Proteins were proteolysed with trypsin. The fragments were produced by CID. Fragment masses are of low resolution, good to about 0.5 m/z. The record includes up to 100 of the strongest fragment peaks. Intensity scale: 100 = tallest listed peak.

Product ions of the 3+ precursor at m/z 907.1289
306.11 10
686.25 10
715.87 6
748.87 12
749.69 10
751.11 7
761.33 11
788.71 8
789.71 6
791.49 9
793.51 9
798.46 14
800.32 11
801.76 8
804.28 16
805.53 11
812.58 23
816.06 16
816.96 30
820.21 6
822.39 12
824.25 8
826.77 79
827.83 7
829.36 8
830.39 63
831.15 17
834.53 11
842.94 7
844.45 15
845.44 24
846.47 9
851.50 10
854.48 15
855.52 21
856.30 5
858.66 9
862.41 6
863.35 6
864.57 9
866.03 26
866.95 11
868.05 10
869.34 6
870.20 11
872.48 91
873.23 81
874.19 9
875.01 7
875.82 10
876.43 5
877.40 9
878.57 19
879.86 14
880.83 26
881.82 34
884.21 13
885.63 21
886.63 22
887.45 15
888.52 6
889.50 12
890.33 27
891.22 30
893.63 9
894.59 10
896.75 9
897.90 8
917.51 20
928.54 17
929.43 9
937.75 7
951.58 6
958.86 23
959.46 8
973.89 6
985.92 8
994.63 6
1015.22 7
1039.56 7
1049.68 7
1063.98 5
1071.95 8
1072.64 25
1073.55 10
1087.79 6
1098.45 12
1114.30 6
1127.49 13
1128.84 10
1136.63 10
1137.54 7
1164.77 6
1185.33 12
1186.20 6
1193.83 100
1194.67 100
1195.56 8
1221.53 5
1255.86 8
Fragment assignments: 788.71 (y14^2+), 845.44 (y15^2+), 958.86 (y17^2+), 1015.22 (y18^2+), 1071.95 (y19^2+), 1136.63 (y20^2+), 1193.83 (y21^2+), 804.28 (b6), 917.51 (b7), 830.39 (b14^2+), 306.11 (a2)
Likeliest peptide: [+57.0215]-YINENLIINTDELGRDC[+57.0215]LINAAK
Posterior probability: 0.35
Also possible: none close
Precursor neutral mass: 2718.365 Da